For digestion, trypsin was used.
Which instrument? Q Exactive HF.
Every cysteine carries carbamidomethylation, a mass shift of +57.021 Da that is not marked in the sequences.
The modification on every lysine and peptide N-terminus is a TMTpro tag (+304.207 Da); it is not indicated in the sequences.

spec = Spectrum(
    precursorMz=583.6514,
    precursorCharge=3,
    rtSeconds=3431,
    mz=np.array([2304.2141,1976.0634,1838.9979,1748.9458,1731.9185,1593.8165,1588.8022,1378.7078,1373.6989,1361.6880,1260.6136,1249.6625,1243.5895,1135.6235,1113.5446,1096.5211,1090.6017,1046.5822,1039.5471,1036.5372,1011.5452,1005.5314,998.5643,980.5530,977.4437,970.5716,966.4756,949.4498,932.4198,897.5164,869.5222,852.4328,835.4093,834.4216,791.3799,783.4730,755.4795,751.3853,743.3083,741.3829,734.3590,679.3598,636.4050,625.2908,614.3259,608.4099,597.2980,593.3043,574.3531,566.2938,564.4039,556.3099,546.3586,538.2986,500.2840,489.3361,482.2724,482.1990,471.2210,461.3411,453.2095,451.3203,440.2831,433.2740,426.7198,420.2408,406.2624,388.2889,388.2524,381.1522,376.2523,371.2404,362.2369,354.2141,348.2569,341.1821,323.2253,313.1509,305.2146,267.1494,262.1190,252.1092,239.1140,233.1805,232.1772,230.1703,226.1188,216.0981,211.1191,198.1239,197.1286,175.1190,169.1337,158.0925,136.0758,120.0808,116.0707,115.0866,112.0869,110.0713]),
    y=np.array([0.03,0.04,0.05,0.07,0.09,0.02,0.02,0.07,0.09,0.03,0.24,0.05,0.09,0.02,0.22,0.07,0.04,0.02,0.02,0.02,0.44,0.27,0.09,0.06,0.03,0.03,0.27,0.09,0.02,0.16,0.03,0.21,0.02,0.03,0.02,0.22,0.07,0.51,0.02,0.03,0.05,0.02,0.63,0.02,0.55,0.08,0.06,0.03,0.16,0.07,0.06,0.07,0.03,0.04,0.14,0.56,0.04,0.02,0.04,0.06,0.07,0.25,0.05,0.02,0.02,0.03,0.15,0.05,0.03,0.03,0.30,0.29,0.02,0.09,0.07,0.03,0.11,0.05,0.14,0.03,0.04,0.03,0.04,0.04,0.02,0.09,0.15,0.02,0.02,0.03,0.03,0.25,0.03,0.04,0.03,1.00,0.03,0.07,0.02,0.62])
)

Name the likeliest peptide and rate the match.
AIFFNTHNEPVR - near certain, 99%

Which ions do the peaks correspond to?
110.07 imm. H; 112.09 imm. R-NH3; 120.08 imm. F; 158.09 y1-NH3; 169.13 internal PV-CO; 175.12 y1; 197.13 internal PV; 211.12 internal TH-CO; 216.10 internal NT; 239.11 internal TH; 252.11 internal HN; 262.12 internal FN; 305.21 tag ion; 348.26 a1; 354.21 y3-NH3; 371.24 y3; 376.25 b1; 381.15 internal HNE; 426.72 y7(2+); 461.34 a2; 482.20 internal THNE; 482.27 y4-H2O; 489.34 b2; 500.28 y4; 597.30 y5-NH3; 608.41 a3; 614.33 y5; 636.41 b3; 734.36 y6-NH3; 751.39 y6; 755.48 a4; 783.47 b4; 834.42 y7-H2O; 835.41 y7-NH3; 852.43 y7; 869.52 a5; 897.52 b5; 949.45 y8-NH3; 966.48 y8; 970.57 a6; 980.55 b6-H2O; 998.56 b6; 1096.52 y9-NH3; 1113.54 y9; 1135.62 b7; 1243.59 y10-NH3; 1249.66 b8; 1260.61 y10; 1361.69 b9-NH3; 1373.70 y11; 1378.71 b9; 1748.95 precursor

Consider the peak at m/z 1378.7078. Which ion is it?
Assignment for m/z 1378.7078: b9, i.e. the first 9 residues (AIFFNTHNE), charge 1+.

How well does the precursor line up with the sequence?
The calculated m/z is 583.6516, so the error is -0.4 ppm.